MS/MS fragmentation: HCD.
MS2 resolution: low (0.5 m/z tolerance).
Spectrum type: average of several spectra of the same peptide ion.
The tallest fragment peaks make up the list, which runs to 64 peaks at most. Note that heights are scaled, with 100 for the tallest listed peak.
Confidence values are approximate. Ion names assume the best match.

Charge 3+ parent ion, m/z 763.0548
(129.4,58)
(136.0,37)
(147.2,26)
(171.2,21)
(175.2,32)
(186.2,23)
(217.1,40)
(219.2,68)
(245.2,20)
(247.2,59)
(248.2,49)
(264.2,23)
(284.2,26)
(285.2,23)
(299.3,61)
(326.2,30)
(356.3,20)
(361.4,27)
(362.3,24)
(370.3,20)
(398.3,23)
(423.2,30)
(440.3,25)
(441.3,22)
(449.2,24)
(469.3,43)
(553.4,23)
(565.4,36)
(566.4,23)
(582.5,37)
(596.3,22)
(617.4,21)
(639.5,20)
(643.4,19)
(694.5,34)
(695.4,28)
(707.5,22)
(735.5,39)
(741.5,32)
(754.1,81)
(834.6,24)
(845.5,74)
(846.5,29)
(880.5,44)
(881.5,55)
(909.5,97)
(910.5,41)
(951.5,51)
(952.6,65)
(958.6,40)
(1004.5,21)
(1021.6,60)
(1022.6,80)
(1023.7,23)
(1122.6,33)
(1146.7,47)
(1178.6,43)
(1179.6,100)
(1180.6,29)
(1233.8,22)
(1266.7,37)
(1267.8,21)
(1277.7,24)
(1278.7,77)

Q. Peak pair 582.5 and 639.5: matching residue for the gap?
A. The peaks are 57.0 apart, matching glycine (G) with residue mass 57.0.

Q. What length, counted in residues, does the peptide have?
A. Residue count: 23.

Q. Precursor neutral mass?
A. Taking the proton mass 1.00728 off the m/z and then multiplying by 3 gives 2286.143 Da.

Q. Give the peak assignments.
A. 147.2 is y1, 171.2 is b2, 299.3 is b3, 362.3 is y3, 370.3 is a4, 398.3 is b4, 449.2 is y4, 469.3 is b5, 565.4 is b6-NH3, 582.5 is b6, 596.3 is y5, 639.5 is b7, 707.5 is y6-NH3, 909.5 is y8, 910.5 is y8 iso1, 1004.5 is y9-H2O, 1021.6 is b12, 1022.6 is y9, 1023.7 is y9 iso1, 1266.7 is y11, 1267.8 is y11 iso1

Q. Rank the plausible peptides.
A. IGQVAIGGPGGNPFLGQQM(ox)SSQK
ID confidence: 0.99

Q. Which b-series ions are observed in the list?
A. b2, b3, b4, b5, b6, b7 and b12.

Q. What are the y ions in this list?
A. y1, y3, y4, y5, y8, y9 and y11.

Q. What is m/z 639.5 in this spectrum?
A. The ion at m/z 639.5 is b7, corresponding to the first 7 residues (IGQVAIG), charge 1+.